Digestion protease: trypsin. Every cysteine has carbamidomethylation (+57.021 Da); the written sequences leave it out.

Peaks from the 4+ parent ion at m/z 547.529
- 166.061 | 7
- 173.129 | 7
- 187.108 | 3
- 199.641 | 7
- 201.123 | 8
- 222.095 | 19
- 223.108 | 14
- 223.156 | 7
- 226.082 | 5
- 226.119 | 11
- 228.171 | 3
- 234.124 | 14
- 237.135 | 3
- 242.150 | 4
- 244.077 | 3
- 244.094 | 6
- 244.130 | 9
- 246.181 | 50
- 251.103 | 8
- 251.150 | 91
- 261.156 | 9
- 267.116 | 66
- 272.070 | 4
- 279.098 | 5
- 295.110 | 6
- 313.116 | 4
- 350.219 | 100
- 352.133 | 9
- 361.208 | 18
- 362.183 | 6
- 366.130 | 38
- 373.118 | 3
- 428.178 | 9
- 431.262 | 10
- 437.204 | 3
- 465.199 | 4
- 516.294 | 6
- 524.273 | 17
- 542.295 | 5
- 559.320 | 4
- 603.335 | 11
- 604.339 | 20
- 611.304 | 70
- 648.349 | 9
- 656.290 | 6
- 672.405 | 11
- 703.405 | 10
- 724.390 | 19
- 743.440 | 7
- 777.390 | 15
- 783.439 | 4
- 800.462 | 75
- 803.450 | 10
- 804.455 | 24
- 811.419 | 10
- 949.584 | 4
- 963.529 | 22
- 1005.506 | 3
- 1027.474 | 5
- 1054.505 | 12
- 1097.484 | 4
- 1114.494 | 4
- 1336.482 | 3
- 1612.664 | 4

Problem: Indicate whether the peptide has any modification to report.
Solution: No, none to report.

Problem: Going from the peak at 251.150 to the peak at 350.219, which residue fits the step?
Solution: Delta = 99.069; match: valine (V) (residue mass 99.068).

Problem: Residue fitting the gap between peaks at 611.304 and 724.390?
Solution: They sit 113.086 apart, and that matches leucine or isoleucine (L/I) (residue mass 113.084).

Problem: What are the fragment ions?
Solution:
| m/z | ion |
|---|---|
| 246.181 | y_2 +VK |
| 361.208 | y_3 +D |
| 524.273 | y_4 +Y |
| 611.304 | y_5 +S |
| 724.390 | y_6 +L |
| 811.419 | y_7 +S |
| 1054.505 | y_9 +NE |
| 251.150 | b_2 +LH |
| 350.219 | b_3 +V |
| 648.349 | b_6 +PSN |
| 777.390 | b_7 +E |
| 1005.506 | b_9 +LD |
| 228.171 | y_2-H2O |
| 516.294 | b_5-H2O |
| 223.156 | a_2 |
| 173.129 | internal SL-CO |
| 201.123 | internal SL |
| 223.108 | internal SY-CO |
| 226.082 | internal NE-H2O |
| 237.135 | internal HV |
| 244.094 | internal NE |
| 244.130 | internal DK |
| 251.103 | internal SY |
| 279.098 | internal YD |
| 366.130 | internal SYD |
| 428.178 | internal PSNE |
| 465.199 | internal SYDV |
| 656.290 | internal PSNELD |

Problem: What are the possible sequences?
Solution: LHVPSNELDKNESLSYDVK
Match probability: 99%
Likely also present: MYGALQGLNK, 2+, precursor 547.79. Ions: y_2 261.156, b_2 295.110, b_3 352.133, y_4 431.262, y_5 559.320, y_6 672.405, y_7 743.440, y_8 800.462, y_9 963.529